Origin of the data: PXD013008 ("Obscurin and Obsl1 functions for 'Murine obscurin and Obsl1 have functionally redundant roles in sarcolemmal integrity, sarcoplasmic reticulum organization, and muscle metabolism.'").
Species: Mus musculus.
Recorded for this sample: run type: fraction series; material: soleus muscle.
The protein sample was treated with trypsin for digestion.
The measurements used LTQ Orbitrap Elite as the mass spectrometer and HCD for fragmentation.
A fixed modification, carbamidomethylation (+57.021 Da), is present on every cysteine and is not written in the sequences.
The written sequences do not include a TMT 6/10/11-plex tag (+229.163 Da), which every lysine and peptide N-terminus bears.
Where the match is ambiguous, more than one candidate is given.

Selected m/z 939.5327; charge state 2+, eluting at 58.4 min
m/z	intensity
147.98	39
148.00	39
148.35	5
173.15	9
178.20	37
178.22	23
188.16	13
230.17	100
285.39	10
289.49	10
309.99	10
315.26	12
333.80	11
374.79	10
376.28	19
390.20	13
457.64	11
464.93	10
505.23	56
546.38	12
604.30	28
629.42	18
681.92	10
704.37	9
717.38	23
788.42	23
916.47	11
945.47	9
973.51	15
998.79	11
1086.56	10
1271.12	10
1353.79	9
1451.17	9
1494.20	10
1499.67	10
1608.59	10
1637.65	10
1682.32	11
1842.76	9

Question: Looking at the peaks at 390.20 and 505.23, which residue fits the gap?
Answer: Taking the difference yields 115.03, in agreement with aspartate (D), residue mass 115.03.

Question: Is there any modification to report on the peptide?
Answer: The answer is yes: oxidation on M10.

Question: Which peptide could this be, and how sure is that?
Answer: CDVIAQGIVM(ox)AVK (firm)

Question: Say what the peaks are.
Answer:
tag ion: 230.17
y1: 376.28
b1: 390.20
b2: 505.23
y3: 546.38
b3: 604.30
y4-CH4SO: 629.42
b4: 717.38
b5: 788.42
b6: 916.47
b7: 973.51
b8: 1086.56

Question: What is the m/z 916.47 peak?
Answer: The ion observed at m/z 916.47 is b6. It represents the first 6 residues (CDVIAQ), charge 1+.

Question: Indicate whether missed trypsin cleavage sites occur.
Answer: Count: 0.